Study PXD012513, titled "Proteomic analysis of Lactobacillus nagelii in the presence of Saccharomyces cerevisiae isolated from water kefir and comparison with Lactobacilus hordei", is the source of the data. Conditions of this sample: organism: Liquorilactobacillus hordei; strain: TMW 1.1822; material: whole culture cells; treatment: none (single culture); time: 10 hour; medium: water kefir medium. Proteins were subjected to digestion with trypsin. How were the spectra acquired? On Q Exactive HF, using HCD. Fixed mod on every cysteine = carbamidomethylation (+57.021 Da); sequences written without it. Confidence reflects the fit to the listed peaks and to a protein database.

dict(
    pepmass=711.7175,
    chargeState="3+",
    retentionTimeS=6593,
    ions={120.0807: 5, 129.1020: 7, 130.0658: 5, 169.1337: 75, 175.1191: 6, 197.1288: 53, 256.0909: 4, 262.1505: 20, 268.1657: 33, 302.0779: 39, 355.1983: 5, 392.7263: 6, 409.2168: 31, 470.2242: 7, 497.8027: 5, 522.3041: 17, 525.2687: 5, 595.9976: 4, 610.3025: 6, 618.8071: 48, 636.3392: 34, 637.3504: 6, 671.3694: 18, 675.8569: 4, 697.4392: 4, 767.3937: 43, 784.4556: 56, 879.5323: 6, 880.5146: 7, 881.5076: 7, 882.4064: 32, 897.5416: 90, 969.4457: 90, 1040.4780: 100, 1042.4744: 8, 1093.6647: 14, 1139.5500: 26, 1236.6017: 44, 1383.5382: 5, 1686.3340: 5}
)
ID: IKDNLSLLPVASDMNLFSR
ID confidence: firm, 99%
Calculated mass: 2132.1300 Da
Organism: Liquorilactobacillus nagelii
Neutral mass: 2132.131 Da
What each peak is: 120.0807: imm. F; 169.1337: int PV-CO; 175.1191: y1; 197.1288: int PV; 262.1505: y2; 268.1657: int PVA; 355.1983: int PVAS; 392.7263: b7(2+); 409.2168: y3; 470.2242: int PVASD; 497.8027: b9(2+); 522.3041: y4; 610.3025: y11-NH3(2+); 618.8071: y11(2+); 636.3392: y5; 671.3694: b6; 767.3937: y6; 784.4556: b7; 879.5323: b8-H2O; 880.5146: b8-NH3; 882.4064: y7; 897.5416: b8; 969.4457: y8; 1040.4780: y9; 1093.6647: b10; 1139.5500: y10; 1236.6017: y11